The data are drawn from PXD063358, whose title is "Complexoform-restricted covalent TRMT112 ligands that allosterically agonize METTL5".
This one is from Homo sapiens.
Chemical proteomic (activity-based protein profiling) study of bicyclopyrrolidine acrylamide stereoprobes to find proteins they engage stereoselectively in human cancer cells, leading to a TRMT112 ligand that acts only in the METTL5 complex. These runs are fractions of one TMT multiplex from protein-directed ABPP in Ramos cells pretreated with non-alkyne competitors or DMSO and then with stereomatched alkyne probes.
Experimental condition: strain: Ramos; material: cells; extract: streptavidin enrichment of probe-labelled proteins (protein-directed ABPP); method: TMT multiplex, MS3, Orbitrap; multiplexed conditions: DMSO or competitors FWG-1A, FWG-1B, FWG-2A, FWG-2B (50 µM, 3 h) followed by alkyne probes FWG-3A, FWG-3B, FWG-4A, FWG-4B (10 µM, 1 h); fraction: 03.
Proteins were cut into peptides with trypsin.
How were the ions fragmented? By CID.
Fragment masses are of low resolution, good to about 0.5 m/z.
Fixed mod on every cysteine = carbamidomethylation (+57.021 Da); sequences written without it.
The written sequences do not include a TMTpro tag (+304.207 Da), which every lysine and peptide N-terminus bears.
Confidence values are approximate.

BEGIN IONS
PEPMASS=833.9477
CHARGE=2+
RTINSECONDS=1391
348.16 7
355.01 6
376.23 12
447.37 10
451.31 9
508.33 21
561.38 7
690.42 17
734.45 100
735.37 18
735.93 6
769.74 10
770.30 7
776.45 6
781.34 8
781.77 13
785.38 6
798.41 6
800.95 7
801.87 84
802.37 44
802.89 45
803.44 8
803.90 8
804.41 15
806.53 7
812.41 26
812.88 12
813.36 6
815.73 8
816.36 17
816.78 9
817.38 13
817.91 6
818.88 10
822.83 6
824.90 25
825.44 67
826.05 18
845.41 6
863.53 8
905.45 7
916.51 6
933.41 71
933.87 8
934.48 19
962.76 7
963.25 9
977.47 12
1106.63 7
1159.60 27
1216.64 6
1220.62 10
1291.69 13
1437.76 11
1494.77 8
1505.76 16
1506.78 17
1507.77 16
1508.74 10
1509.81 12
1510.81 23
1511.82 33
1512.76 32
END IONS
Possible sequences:
1. AANENEPEGK [99%]
Formula: C58[13C]14H117N15[15N]4O25
Calculated monoisotopic mass: 1665.8819 Da
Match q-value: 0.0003
Source protein: Disks large-associated protein 5 (DLGAP5, Q15398)
Taxon: Homo sapiens
Observed mass: 1665.881 Da
Residues whose order the peaks leave open: P7-E8
Ion assignments: 348.16 is a1 | 376.23 is b1 | 447.37 is b2 | 451.31 is y1 | 508.33 is y2 | 561.38 is b3 | 690.42 is b4 | 734.45 is y4 | 735.37 is y4 isotope | 776.45 is a5 | 804.41 is b5 | 825.44 is parent-H2O++ | 845.41 is y5-H2O | 863.53 is y5 | 905.45 is a6 | 916.51 is b6-NH3 | 933.41 is b6 | 977.47 is y6 | 1106.63 is y7 | 1159.60 is b8 | 1216.64 is b9 | 1220.62 is y8 | 1291.69 is y9